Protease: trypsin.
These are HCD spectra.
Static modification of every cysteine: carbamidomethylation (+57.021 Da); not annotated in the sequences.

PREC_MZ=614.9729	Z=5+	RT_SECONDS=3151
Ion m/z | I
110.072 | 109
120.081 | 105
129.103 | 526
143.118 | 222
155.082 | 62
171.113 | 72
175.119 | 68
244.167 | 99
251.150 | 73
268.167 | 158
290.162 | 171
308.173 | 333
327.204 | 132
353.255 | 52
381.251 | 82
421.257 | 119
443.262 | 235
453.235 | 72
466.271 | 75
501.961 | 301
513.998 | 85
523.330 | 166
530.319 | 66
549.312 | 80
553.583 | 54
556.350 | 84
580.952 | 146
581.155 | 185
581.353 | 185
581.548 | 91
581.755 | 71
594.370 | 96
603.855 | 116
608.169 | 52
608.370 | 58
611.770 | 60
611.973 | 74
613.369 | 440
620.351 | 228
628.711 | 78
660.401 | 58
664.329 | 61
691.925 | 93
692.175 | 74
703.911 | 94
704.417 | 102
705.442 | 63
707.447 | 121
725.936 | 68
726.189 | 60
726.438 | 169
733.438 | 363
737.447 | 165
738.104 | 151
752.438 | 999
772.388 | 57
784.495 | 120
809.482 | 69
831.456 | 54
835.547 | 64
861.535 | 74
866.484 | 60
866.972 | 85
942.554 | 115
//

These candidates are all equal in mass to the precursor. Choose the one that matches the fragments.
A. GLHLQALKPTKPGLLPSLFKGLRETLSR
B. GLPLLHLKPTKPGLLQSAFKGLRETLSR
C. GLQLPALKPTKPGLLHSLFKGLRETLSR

(A)
b and y ion matches: 21 for A, 7 for B and 7 for C.

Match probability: 0.99
Peak identities:
* 752.438 = y13^2+
* 733.438 = b7
* 308.173 = b3
* 501.961 = y13^3+
* 620.351 = b6
* 143.118 = a2
* 581.353 = y26^5+ M+2
* 581.155 = y26^5+ M+1
* 290.162 = b3-18
* 523.330 = b15^3+
* 737.447 = y20^3+
* 268.167 = internal-PGL
* 580.952 = y26^5+
* 327.204 = internal-KPT
* 784.495 = b15^2+
* 421.257 = b4
* 603.855 = y10^2+
* 942.554 = y17^2+
* 110.072 = H immonium
* 120.081 = F immonium
* 704.417 = y12^2+ M+1
* 594.370 = b11^2+
* 703.911 = y12^2+
* 381.251 = internal-PGLL
* 549.312 = b5
* 628.711 = y17^3+
* 466.271 = y8^2+
* 861.535 = b8
* 251.150 = internal-LH
* 171.113 = b2
* 175.119 = y1
* 530.319 = b10^2+
* 705.442 = a7
* 155.082 = internal-PG
* 660.401 = y11^2+